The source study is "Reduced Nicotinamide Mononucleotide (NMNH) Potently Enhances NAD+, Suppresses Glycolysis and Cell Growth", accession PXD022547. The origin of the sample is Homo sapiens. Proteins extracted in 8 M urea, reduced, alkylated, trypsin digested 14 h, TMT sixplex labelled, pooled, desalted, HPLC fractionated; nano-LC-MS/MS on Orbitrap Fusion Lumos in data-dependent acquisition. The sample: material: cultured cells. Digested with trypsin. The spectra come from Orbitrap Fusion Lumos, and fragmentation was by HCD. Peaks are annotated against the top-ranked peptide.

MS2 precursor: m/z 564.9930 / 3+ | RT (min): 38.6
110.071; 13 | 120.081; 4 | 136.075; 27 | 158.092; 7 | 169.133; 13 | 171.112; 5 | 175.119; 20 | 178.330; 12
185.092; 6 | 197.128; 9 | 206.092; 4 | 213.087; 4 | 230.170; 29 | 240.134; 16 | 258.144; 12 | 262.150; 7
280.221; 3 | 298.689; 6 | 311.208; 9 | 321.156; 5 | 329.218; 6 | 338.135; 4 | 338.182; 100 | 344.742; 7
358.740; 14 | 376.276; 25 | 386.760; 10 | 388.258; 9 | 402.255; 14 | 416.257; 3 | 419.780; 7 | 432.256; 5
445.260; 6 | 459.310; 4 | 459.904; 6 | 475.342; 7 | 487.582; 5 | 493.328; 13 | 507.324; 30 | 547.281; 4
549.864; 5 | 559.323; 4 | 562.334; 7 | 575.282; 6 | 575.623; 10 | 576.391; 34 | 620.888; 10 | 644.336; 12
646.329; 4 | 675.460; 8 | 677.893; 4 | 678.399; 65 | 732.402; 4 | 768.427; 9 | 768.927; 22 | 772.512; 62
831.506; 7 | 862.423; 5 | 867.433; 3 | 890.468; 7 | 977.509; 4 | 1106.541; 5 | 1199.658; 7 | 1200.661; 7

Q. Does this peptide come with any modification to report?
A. Yes. Reportable: a TMT 6/10/11-plex tag on the N-terminus and a TMT 6/10/11-plex tag on K1.

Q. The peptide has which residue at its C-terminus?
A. R, arginine.

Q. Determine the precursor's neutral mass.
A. With 1.00728 as the proton mass, (m/z − 1.00728) × 3 = 1691.957 Da.

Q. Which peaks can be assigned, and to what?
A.
* 136.075 = Imm-Y
* 158.092 = y1-NH3+
* 175.119 = y1+
* 230.170 = whole tag
* 321.156 = y2-NH3+
* 338.182 = y2+
* 358.740 = b2++
* 402.255 = b3++
* 507.324 = b5++
* 559.323 = p-NH3+++
* 620.888 = b7++
* 678.399 = b8++
* 890.468 = y7+
* 977.509 = y8+
* 1106.541 = y9+

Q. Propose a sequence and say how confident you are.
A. (tmt)-K(tmt)ESPLLNDYR (confidence 99%)

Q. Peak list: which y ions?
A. y1, y2, y7, y8 and y9.

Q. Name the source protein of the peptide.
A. Retrotransposon Gag-like protein 8A (RTL8A, Q9BWD3), residues 86 to 95 (not unique: other genes encoding it, 1).